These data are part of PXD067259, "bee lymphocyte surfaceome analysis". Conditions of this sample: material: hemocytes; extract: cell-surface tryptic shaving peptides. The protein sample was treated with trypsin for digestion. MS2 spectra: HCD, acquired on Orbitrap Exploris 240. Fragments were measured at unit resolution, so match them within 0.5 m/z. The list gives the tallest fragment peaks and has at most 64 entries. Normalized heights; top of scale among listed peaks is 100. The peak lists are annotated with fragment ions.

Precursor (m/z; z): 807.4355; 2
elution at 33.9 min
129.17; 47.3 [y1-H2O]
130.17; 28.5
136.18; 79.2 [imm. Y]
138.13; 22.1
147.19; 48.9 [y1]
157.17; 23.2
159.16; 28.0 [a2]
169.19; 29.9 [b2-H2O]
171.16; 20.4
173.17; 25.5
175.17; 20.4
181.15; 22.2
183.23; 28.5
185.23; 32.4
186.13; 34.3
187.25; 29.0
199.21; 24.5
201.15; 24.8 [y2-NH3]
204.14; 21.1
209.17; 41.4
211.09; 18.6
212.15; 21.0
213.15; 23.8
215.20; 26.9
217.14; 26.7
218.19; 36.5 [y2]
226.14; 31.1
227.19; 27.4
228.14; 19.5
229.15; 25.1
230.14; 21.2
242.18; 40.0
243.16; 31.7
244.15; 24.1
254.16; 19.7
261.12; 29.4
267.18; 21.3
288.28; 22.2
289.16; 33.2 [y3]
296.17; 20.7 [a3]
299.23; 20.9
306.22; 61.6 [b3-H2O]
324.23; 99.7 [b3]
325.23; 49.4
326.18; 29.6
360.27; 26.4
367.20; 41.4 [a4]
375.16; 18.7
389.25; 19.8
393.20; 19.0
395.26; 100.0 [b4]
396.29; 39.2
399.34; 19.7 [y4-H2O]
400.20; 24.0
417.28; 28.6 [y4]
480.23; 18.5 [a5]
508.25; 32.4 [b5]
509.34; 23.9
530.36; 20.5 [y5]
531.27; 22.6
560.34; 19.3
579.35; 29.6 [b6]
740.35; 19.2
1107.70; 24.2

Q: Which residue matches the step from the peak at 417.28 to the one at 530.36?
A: With a residue mass of 113.08, leucine or isoleucine (L/I) matches the gap of 113.08.

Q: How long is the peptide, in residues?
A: Length: 15 residues.

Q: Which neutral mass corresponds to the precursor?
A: Taking the proton mass 1.00728 off the m/z and then multiplying by 2 gives 1612.856 Da.

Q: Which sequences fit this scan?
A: GEHALAYQTLLQAAK
Reliability: 99%

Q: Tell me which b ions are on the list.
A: b3, b4, b5 and b6.

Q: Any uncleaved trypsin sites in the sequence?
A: No missed cleavages.